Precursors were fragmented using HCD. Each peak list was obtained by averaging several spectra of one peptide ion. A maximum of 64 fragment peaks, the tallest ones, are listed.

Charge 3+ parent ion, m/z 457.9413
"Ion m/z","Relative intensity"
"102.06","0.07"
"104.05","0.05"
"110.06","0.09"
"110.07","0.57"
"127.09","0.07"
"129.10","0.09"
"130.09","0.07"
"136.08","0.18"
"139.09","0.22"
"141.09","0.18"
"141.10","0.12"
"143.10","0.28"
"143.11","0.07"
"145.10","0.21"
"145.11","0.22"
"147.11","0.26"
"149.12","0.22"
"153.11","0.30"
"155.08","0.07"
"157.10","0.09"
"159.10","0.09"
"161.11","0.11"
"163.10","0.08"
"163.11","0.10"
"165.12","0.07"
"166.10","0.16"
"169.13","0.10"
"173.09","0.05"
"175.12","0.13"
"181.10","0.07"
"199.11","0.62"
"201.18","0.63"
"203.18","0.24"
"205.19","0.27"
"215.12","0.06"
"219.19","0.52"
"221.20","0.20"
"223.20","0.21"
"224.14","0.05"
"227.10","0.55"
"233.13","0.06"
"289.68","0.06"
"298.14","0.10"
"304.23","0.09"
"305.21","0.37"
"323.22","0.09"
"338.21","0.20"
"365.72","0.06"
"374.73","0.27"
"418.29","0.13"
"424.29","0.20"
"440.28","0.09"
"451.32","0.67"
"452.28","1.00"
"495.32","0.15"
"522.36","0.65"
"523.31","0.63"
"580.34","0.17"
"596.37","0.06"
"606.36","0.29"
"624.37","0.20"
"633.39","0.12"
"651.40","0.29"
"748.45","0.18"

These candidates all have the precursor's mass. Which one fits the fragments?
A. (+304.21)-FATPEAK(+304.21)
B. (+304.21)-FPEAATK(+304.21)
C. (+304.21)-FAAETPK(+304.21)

A, sequence (+304.21)-FATPEAK(+304.21).

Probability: 99%
Fragment ions:
451.32	y1
522.36	y2
651.40	y3
748.45	y4
374.73	y4^2
452.28	b1
523.31	b2
624.37	b3
633.39	y3-18
365.72	y4-18^2
606.36	b3-18
424.29	a1
495.32	a2
596.37	a3
298.14	internal PEA
102.06	imm E
305.21	cleaved tag